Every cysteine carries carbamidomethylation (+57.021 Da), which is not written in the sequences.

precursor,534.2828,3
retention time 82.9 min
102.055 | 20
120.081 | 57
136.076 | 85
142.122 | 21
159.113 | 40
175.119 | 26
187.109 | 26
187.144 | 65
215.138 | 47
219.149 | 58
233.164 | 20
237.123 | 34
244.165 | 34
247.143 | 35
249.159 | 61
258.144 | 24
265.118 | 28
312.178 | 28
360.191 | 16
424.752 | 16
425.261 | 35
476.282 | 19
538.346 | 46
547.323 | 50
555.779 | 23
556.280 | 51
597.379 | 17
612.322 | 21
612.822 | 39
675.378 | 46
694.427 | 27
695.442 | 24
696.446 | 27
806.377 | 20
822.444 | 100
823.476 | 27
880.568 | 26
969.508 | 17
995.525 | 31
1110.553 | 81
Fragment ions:
175.119,y1 +R
312.178,y2 +H
425.261,y3 +L
538.346,y4 +L
823.476,y7 +EGV
995.525,y9 +GD
1110.553,y10 +D
555.779,y10++
612.322,y11++ +I
215.138,b2 +IT
360.191,b3-H2O
187.144,a2
102.055,immonium E
136.076,immonium Y
Potential peptides: {"ITYIDGDEGVLLHR": "99%"}
PTMs: none; Elemental formula: C71H113N19O23; Calculated mass: 1599.8257 Da; Precursor error: +0.6 ppm; Explained intensity: 37%; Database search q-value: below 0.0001; Observed mass: 1599.827 Da; Order taken from the database: I1-T2, G6-D7, E8-V10

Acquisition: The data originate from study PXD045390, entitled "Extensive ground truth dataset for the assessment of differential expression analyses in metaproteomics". Peptides were produced with trypsin as the protease. The instrument in this experiment was Orbitrap Exploris 480; ions were fragmented by HCD.